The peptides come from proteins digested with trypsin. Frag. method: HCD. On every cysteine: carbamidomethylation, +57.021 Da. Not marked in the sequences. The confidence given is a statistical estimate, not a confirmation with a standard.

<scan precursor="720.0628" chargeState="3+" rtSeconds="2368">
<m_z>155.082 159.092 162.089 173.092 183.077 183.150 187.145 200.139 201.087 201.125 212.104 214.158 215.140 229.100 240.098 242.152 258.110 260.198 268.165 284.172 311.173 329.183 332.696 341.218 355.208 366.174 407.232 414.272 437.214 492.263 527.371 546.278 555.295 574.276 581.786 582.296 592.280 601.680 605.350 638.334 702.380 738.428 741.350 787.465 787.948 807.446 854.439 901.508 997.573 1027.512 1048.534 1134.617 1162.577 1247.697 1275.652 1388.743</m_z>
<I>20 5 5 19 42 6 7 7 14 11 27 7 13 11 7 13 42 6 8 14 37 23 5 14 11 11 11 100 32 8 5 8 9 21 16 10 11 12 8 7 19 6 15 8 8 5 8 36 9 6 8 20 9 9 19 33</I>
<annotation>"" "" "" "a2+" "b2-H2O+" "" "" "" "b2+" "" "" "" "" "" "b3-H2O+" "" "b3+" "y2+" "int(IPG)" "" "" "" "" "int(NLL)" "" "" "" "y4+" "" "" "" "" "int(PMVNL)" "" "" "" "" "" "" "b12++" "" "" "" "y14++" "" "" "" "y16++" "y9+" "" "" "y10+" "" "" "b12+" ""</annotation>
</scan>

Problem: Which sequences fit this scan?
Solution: EAGVPMVNLLHNENIIPGIK
Confidence: firm, 99%
Close rivals: none

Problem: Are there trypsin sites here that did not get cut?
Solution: There are none.

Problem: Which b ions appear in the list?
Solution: b2, b3 and b12.

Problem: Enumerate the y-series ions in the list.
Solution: y2, y4, y9, y10, y14 and y16.

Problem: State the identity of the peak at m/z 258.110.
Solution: mz=258.110; ion=b3+; description=the first 3 residues (EAG), charge 1+